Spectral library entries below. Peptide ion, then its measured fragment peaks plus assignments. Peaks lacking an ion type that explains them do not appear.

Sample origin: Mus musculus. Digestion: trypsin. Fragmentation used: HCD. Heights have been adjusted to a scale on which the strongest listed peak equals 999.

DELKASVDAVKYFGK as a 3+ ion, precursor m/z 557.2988
102.0554 25 Imm-E
120.0811 54 Imm-F
129.1024 999 y(1)-H2O
130.0864 118 y(1)-NH3
136.0758 54 Imm-Y
143.1178 55 internal-AV-CO
147.1128 192 y(1)
159.0765 41 internal-AS
171.1129 19 internal-AV
186.1237 55 y(2)-H2O
204.1341 162 y(2)
217.0819 261 a(2)
242.1861 76 internal-LK
245.0769 347 b(2)
286.1399 19 internal-VDA
321.6840 61 y(5)²⁺
351.2024 140 y(3)
358.1602 20 b(3)
373.1718 21 internal-ASVD
406.7365 86 y(7)²⁺
464.2499 21 y(8)²⁺
514.2660 195 y(4)
539.2805 23 b(5)-H2O
592.8198 130 y(11)²⁺
642.3613 223 y(5)
644.3244 51 b(6)
656.8668 91 y(12)²⁺
741.4318 77 y(6)
812.4659 78 y(7)
858.4185 66 b(8)
909.4870 20 y(8)-H2O
927.4901 83 y(8)
1184.6310 47 y(11)
ID confidence: high

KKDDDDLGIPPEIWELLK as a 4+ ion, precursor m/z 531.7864
102.0553 243 Imm-E
129.1022 271 b(2)²⁺
130.0864 212 y(1)-NH3
147.1126 360 y(1)
159.0915 409 Imm-W
195.1126 332 internal-PP
227.1022 315 internal-PE
243.1335 111 internal-EI
260.1965 309 y(2)
300.1701 91 internal-IW
316.1284 380 internal-WE
324.1547 955 internal-PPE
336.1909 144 y(5)-NH3²⁺
340.1858 117 internal-PEI
359.1555 100 b(6)²⁺
373.2805 289 y(3)
429.2124 482 internal-EIW
437.2380 105 internal-IPPE
444.2084 209 b(8)²⁺
484.3106 91 y(4)-H2O
500.7501 595 b(9)²⁺
502.3226 341 y(4)
514.2936 126 y(8)²⁺
542.2969 81 internal-IWEL
549.2762 156 b(10)²⁺
562.8204 375 y(9)²⁺
662.3251 141 b(12)²⁺
688.4020 866 y(5)
717.3040 148 b(6)
801.4858 381 y(6)
830.3880 101 b(7)
887.4083 999 b(8)
912.5189 119 y(7)-H2O
930.5269 175 y(7)
1000.4933 570 b(9)
1027.5764 274 y(8)
ID confidence: high